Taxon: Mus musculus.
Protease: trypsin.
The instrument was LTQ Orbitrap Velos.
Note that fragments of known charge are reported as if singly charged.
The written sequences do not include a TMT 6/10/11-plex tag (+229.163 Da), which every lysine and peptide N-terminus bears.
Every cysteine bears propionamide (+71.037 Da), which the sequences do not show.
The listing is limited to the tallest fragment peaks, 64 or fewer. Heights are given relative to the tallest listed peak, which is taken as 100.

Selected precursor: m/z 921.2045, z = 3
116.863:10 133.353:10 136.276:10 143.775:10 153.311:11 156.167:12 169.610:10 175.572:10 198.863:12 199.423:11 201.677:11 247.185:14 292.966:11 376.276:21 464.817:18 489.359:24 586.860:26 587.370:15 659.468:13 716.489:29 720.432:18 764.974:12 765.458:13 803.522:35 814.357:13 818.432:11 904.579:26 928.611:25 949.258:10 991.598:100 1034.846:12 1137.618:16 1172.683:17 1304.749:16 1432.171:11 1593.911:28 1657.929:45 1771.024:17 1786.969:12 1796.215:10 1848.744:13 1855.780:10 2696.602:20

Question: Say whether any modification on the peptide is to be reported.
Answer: Yes, oxidation on M6.

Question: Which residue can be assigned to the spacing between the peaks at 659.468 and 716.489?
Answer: Here the gap is 57.021, a match for glycine (G) with its residue mass of 57.021.

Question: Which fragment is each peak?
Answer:
y1 376.276
y2 489.359
y4 659.468
y5 716.489
y6 803.522
y7 904.579
y8 991.598
y11 1304.749
b4 928.611
b4²⁺ 464.817
b6²⁺ 586.860
b11 1657.929
b12 1771.024
b9-H2O²⁺ 720.432

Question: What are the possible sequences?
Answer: KVLEPM(+15.99)PSTAEISTSGAVLK
Probability correct: 0.99

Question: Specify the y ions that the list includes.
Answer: y1, y2, y4, y5, y6, y7, y8 and y11.

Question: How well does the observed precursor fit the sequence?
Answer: The m/z should be 921.2045 in theory, so the error is 0.0 ppm.

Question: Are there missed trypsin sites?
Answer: Uncut after K1; total 1.